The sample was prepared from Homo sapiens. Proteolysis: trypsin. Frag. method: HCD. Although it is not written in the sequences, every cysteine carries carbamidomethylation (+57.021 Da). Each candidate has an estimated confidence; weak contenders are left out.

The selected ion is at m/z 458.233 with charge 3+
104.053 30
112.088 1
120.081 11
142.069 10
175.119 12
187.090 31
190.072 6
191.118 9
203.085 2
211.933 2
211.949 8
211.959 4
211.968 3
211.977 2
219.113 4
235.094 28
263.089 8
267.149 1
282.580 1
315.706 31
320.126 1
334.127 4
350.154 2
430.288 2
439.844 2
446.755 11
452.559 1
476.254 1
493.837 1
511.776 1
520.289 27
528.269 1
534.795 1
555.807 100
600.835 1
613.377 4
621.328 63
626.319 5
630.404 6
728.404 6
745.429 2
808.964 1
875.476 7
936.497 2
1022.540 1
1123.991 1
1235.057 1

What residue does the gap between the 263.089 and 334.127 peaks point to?
gap=71.038; residue=alanine (A); residue mass=71.037

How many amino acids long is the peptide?
11 residues.

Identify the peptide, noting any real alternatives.
MMAFFDSLVRR
Est. probability: 99%

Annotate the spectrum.
immonium M at 104.053, immonium R-NH3 at 112.088, immonium F at 120.081, y1 at 175.119, int AF-CO at 191.118, int MA at 203.085, int AF at 219.113, a2 at 235.094, b2 at 263.089, y5++ at 315.706, b3 at 334.127, int MAF at 350.154, y3 at 430.288, y7++ at 446.755, precursor-NH3+++ at 452.559, y8-NH3++ at 511.776, y8++ at 520.289, y9++ at 555.807, y5-NH3 at 613.377, y10++ at 621.328, y5 at 630.404, y6-NH3 at 728.404, y6 at 745.429, y7-NH3 at 875.476, y8-NH3 at 1022.540

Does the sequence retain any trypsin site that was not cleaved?
1 missed, following R10.

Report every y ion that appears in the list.
y1, y3, y5, y6, y7, y8, y9 and y10.

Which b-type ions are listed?
b2 and b3.

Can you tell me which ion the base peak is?
It is y9++ at m/z 555.807: the last 9 residues (AFFDSLVRR), charge 2+.